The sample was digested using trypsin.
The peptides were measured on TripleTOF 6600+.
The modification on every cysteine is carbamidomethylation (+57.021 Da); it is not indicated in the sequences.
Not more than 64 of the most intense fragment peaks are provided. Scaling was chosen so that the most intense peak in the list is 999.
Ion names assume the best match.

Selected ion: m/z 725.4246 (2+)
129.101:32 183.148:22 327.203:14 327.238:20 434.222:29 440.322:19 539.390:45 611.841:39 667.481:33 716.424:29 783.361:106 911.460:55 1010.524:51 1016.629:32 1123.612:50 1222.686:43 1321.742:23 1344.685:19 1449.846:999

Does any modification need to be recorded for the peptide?
No, none.

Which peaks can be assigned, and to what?
434.222 is y4, 783.361 is y7 +PHD, 911.460 is y8 +K, 1010.524 is y9 +V, 1123.612 is y10 +I, 1222.686 is y11 +V, 611.841 is y11²⁺, 1321.742 is y12 +V, 327.238 is b3 +KVV, 440.322 is b4 +I, 539.390 is b5 +V, 667.481 is b6 +K, 1016.629 is b9 +PHD, 129.101 is y1-H2O, 716.424 is parent-H2O²⁺, 1449.846 is parent

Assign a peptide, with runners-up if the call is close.
KVVIVKPHDEGTK
Conf.: very strong
Other contenders: none close

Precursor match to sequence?
Error in ppm: -0.3 (calculated m/z 725.4248).

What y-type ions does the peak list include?
y4, y7, y8, y9, y10, y11 and y12.

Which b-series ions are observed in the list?
b3, b4, b5, b6 and b9.

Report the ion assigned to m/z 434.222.
Peak at m/z 434.222, assigned y4: the last 4 residues (EGTK), charge 1+.